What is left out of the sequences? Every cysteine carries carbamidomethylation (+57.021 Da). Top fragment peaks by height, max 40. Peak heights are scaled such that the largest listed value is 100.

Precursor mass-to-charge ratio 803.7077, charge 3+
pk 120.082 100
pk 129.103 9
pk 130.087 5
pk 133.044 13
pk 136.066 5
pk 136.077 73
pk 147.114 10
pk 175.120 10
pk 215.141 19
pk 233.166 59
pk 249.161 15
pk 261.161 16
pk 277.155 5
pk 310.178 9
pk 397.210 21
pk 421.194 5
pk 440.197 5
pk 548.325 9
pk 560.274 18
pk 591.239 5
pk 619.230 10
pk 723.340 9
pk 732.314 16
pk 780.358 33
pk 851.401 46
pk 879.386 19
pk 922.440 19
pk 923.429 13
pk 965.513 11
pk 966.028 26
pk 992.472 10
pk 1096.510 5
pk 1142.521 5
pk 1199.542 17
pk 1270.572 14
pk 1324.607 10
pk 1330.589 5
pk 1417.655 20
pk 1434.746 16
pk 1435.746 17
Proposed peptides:
#1 FLCSFSHIFAGGYAAGYYSYK: 99%
Calculated monoisotopic mass: 2408.0936 Da
Precursor mass error: +3.2 ppm
Intensity explained: 73%
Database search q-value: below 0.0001
Neutral mass: 2408.101 Da
Interpreted peaks:
pk 120.082 100 <immonium F>
pk 129.103 9 <y1-H2O>
pk 130.087 5 <y1-NH3>
pk 133.044 13 <immonium C(cam)>
pk 136.066 5 <?>
pk 136.077 73 <immonium Y>
pk 147.114 10 <y1>
pk 175.120 10 <?>
pk 215.141 19 <?>
pk 233.166 59 <a2>
pk 249.161 15 <?>
pk 261.161 16 <b2>
pk 277.155 5 <?>
pk 310.178 9 <y2>
pk 397.210 21 <y3>
pk 421.194 5 <b3>
pk 440.197 5 <b7 2+>
pk 548.325 9 <?>
pk 560.274 18 <y4>
pk 591.239 5 <?>
pk 619.230 10 <?>
pk 723.340 9 <y5>
pk 732.314 16 <?>
pk 780.358 33 <y6>
pk 851.401 46 <y7>
pk 879.386 19 <b7>
pk 922.440 19 <y8>
pk 923.429 13 <?>
pk 965.513 11 <?>
pk 966.028 26 <?>
pk 992.472 10 <b8>
pk 1096.510 5 <?>
pk 1142.521 5 <y10>
pk 1199.542 17 <y11>
pk 1270.572 14 <y12>
pk 1324.607 10 <?>
pk 1330.589 5 <?>
pk 1417.655 20 <y13>
pk 1434.746 16 <?>
pk 1435.746 17 <?>

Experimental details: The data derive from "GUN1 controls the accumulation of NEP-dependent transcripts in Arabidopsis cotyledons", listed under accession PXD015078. Taxon: Arabidopsis thaliana. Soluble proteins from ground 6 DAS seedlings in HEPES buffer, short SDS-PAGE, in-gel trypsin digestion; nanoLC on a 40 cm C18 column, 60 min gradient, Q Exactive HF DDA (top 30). Conditions of this sample: strain: Col-0; genotype: wild type; material: seedlings (cotyledons); treatment: lincomycin; time: 6 days after sowing; extract: soluble protein fraction. Digestion: trypsin.